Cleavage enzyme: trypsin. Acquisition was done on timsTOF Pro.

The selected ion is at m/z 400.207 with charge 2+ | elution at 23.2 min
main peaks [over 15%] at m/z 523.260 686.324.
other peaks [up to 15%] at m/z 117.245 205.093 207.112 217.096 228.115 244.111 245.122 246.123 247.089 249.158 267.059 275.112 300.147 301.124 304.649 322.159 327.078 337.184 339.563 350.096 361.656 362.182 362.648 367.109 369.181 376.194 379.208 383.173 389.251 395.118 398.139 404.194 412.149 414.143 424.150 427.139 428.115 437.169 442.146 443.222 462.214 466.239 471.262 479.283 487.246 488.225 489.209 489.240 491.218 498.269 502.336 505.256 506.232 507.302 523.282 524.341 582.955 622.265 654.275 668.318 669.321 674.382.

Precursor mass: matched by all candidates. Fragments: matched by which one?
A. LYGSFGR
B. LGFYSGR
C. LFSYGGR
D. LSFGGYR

Best fit: A

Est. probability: 0.98
Fragment annotation: 523.260 -> y5 | 686.324 -> y6 | 466.239 -> y4 | 362.182 -> y3-17 | 249.158 -> a2 | 506.232 -> y5-17 | 505.256 -> y5-18 | 379.208 -> y3 | 668.318 -> y6-18